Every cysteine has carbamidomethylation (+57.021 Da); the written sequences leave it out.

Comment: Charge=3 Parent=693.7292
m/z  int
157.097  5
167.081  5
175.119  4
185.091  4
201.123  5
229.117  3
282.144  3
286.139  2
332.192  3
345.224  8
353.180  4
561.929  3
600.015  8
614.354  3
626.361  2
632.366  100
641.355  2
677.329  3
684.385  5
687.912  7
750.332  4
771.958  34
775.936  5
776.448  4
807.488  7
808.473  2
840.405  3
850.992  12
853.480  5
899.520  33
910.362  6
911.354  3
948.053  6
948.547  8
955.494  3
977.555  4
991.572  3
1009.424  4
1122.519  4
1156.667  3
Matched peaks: a2+ (157.097) | b2-H2O+ (167.081) | y1+ (175.119) | b2+ (185.091) | b3+ (282.144) | int. DVA (286.139) | y3+ (345.224) | int. PPSA (353.180) | y18+++ (600.015) | y19+++ (632.366) | y13++ (687.912) | y15++ (771.958) | y17++ (850.992) | y18++ (899.520) | y19++ (948.053) | y19++ isotope (948.547) | y9-NH3+ (977.555) | y20++ (991.572)
Rank 1: PSPPSAPAPALVPLRAPDVAR, probability 0.90
Mods: none | Chemical formula: C94H155N27O26 | Monoisotopic mass: 2078.1637 Da | Mass error: +1.0 ppm | Intensity explained: 75% | Protein's organism: Homo sapiens | Neutral mass: 2078.166 Da | Order not shown by the fragments: S5-A6, P7-A8, P9-D18, V19-A20

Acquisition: Sample source (organism): Homo sapiens. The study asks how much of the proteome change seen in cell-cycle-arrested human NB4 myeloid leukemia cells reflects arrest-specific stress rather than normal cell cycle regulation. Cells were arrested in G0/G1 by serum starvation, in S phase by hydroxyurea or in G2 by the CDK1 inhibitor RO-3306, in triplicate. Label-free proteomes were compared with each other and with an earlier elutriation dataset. The sample: strain: NB4; material: cells; medium: RPMI-1640; method: label-free nanoLC-MS/MS, Q Exactive, Top10 HCD. Fragmented using HCD.